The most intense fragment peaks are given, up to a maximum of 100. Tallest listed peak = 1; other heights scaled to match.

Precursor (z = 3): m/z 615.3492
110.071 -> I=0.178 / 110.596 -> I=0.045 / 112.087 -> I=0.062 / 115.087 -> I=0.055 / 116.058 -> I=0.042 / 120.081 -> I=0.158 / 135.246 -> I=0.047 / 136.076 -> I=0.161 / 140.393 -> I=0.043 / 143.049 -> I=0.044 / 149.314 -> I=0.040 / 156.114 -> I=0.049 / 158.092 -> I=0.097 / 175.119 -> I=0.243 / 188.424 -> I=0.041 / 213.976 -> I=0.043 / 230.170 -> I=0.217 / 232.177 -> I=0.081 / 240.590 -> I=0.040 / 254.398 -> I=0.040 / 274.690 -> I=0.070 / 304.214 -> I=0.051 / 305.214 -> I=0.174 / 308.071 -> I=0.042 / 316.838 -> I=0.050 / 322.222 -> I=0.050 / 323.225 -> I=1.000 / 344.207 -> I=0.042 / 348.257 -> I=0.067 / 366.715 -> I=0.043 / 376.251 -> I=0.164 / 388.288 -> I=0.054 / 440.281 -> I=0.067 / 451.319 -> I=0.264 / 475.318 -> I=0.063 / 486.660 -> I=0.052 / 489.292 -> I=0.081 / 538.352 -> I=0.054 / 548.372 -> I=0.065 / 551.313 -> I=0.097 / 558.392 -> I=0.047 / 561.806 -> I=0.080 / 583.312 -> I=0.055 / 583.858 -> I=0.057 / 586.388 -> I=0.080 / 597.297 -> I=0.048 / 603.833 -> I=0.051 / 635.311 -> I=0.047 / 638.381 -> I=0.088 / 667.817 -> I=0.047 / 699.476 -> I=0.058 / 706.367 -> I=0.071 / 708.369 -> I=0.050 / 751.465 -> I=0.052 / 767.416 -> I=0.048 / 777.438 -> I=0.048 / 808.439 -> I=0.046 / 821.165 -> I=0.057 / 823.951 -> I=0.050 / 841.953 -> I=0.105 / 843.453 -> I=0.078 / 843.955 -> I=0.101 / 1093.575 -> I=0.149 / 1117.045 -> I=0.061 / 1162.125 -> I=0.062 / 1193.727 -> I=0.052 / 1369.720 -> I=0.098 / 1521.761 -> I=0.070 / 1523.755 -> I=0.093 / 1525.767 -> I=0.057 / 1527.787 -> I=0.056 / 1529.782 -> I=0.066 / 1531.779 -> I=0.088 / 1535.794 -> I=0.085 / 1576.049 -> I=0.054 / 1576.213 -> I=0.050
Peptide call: [TMTpro]-AVYLPNC[Carbamidomethyl]DRK[TMTpro], probability 98%
PTMs: a TMTpro tag on the N-terminus, carbamidomethylation on C7 and a TMTpro tag on K10 | Calculated mass: 1843.0271 Da | Organism: Homo sapiens | Neutral mass: 1843.026 Da | Stretches of unproven order: P5-D8
Annotation:
y1: 451.319
tag ion: 305.214
b1: 376.251
imm. Y: 136.076
y6: 1093.575
y8: 1369.720
b3: 638.381
a1: 348.257
b2: 475.318
imm. R-NH3: 112.087
b4: 751.465
y7++: 603.833
y2++: 304.214

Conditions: The material is from Homo sapiens. Protease for the digest: trypsin. The fragmentation method was HCD, and the measurements were made on Orbitrap Exploris 480.